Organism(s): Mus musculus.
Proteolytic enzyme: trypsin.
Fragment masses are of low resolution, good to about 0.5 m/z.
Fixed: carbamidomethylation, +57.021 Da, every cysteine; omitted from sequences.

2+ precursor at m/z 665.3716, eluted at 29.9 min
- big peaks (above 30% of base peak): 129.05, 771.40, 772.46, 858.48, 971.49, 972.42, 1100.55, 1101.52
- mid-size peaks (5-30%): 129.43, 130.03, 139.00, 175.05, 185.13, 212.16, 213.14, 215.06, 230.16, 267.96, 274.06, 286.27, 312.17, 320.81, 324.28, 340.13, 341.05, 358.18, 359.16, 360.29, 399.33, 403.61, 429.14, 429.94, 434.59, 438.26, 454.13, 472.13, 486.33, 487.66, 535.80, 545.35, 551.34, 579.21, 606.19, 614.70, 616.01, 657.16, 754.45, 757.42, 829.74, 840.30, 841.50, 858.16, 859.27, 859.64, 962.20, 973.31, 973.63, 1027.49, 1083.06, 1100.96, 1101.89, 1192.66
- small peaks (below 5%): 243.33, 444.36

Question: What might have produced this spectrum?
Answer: TKELSPELKER
Confidence: 0.99
Not ruled out: none

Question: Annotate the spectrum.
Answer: 858.48: y7, 1100.55: y9, 771.40: y6, 772.46: y6 M+1, 971.49: y8, 230.16: b2, 359.16: b3, 545.35: y4, 213.14: b2-NH3, 614.70: y10²⁺, 175.05: y1, 429.94: y7²⁺, 341.05: b3-H2O, 454.13: b4-H2O, 841.50: y7-NH3, 472.13: b4, 757.42: a7, 286.27: y2-H2O, 754.45: y6-NH3, 212.16: b2-H2O, 486.33: y8²⁺, 444.36: a4

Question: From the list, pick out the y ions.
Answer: y1, y4, y6, y7, y8, y9 and y10.